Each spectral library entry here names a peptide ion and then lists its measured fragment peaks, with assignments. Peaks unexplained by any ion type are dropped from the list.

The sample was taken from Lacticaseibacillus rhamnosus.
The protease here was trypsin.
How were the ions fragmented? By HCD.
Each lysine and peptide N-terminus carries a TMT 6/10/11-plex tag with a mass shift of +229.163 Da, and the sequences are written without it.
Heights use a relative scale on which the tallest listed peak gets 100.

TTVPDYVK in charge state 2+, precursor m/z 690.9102
213.0867 4 (int(PD))
230.1701 81 (intact tag)
303.2228 7 (a1)
331.2178 21 (b1)
376.1508 5 (int(PDY))
376.2757 43 (y1)
404.2718 5 (a2)
414.2544 9 (b2-H2O)
425.7467 3 (y5++)
432.2648 48 (b2)
475.3429 9 (y2)
503.3391 25 (a3)
513.3240 13 (b3-H2O)
531.3340 71 (b3)
638.4072 47 (y3)
681.9040 11 (precursor-H2O++)
682.4095 11 (precursor-H2O++ isotope)
743.4126 35 (b5)
753.4296 5 (y4)
850.4869 100 (y5)
906.4785 7 (b6)
949.5558 9 (y6)
1005.5460 7 (b7)
1050.6025 9 (y7)
1051.6033 9 (y7 isotope)
Certainty: high

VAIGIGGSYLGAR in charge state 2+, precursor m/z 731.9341
136.0754 20 (immonium Y)
158.0925 17 (y1-NH3)
175.1186 43 (y1)
230.1701 100 (intact tag)
286.1509 13 (y3-NH3)
301.2432 52 (a1)
329.2393 61 (b1)
400.2754 59 (b2)
485.3665 12 (a3)
513.3594 33 (b3)
570.3812 28 (b4)
683.4656 24 (b5)
722.9286 22 (precursor-H2O++)
780.3995 39 (y8)
884.5426 23 (b8)
893.4843 11 (y9)
950.5037 67 (y10)
1029.5929 9 (b9-H2O)
1047.6094 20 (b9)
1063.5912 31 (y11)
1134.6235 79 (y12)
1160.6913 11 (b10)
1217.7139 9 (b11)
Certainty: high

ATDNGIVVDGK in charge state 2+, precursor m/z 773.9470
230.1701 49 (intact tag)
273.2128 8 (a1)
301.2070 21 (b1)
376.2745 9 (y1)
402.2549 11 (b2)
433.2971 100 (y2)
517.2815 51 (b3)
548.3231 17 (y3)
631.3229 11 (b4)
647.3919 23 (y4)
688.3461 14 (b5)
746.4640 22 (y5)
764.9385 21 (precursor-H2O++)
765.4351 36 (precursor-NH3++)
801.4307 25 (b6)
900.4989 19 (b7)
916.5667 11 (y7)
999.5694 10 (b8)
1030.6071 24 (y8)
1114.5923 53 (b9)
1145.6415 9 (y9)
1246.6849 7 (y10)
Certainty: high